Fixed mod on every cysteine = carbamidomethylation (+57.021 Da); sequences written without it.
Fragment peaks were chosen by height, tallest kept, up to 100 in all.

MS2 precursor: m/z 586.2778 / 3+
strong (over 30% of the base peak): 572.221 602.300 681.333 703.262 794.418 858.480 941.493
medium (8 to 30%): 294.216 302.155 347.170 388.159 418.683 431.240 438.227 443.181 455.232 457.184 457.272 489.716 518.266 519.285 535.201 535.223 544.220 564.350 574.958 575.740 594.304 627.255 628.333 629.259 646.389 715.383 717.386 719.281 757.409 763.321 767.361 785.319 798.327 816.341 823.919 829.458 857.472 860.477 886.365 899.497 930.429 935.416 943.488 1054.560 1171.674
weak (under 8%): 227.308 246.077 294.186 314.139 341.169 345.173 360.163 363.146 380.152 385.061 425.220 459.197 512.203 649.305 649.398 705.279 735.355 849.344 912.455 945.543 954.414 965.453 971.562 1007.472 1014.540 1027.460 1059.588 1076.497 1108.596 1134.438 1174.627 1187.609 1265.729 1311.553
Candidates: {"PTDEEMLFIYSHFK": 0.99}
PTMs: none
Formula: C82H117N17O24S
Calculated monoisotopic mass: 1755.8178 Da
Precursor error: -3.5 ppm
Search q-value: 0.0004
From protein: Acyl-CoA-binding protein (Dbi, P31786)
Taxon: Mus musculus
Residues the ladder does not order: P1-D3, F13-K14
Peak assignments:
y2 294.186
b3 314.139
y5^2 341.169
internal-YSH 388.159
y3 431.240
b4 443.181
y4 518.266
y8-NH3^2 519.285
b5 572.221
y10-NH3^2 649.305
y5 681.333
b6 703.262
y6 794.418
b7-H2O 798.327
b7 816.341
y7 941.493
y8 1054.560
b9 1076.497

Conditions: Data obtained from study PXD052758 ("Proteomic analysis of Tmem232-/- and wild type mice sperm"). Species: Mus musculus. The sample: material: sperm from caudal epididymis; time: 8 weeks old; multiplexed genotypes: Tmem232 knockout and wild type. Enzyme used for proteolysis: trypsin. The measurements were made on timsTOF Pro. The peak lists were processed by MaxQuant, which moves fragments of known charge to their 1+ m/z.